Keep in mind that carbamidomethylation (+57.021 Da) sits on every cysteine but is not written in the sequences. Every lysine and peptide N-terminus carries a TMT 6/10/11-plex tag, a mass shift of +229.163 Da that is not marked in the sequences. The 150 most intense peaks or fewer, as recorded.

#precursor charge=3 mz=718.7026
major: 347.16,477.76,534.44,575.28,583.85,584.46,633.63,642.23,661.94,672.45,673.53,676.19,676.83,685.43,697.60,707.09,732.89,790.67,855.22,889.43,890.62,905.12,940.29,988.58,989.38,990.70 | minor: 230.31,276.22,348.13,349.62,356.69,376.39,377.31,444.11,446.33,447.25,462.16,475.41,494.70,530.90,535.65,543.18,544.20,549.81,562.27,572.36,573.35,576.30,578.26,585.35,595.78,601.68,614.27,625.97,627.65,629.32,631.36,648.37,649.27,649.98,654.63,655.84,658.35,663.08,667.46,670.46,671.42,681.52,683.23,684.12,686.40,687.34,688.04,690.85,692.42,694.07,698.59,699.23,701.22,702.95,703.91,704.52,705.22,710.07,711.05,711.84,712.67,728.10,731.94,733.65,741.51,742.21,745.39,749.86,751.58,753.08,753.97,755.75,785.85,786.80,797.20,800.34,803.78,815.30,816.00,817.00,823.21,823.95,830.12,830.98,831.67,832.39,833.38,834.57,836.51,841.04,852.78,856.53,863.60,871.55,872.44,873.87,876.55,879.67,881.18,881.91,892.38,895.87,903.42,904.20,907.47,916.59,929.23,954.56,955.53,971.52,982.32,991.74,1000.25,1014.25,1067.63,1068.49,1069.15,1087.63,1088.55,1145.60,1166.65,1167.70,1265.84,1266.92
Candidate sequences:
* ANYNMMLVVGQEEVATR: very high
PTMs: only the fixed ones | Elemental formula: C89[13C]4H153N24[15N]O29S2 | Calculated monoisotopic mass: 2153.0812 Da | Bonds covered: 14 of 16 | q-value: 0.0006 | Taxon: Paratrimastix pyriformis | Precursor neutral mass: 2153.086 Da | Specificity: one end was not made by the enzyme
Fragment assignments:
276.22 y2
347.16 y3
446.33 y4
575.28 y5
704.52 y6
832.39 y7
889.43 y8
988.58 y9
1087.63 y10
578.26 b3
692.42 b4
823.21 b5
954.56 b6
1067.63 b7
534.44 b7^2
1166.65 b8
583.85 b8^2
633.63 b9^2
661.94 b10^2
790.67 b12^2
855.22 b13^2
940.29 b15^2
990.70 b16^2
872.44 y8-17
447.25 y4+i
576.30 y5+i
890.62 y8+i
955.53 b6+i
989.38 y9+i
1068.49 b7+i
1088.55 y10+i
1167.70 b8+i

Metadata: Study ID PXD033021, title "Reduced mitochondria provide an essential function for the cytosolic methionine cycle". Source organism: Paratrimastix pyriformis. Sample conditions: material: cells; tmt channels: differential centrifugation subcellular fractions (LOPIT). The peptides result from digestion with trypsin. Instrument and fragmentation method: Orbitrap Fusion, CID. Fragment m/z values are accurate only to about 0.5.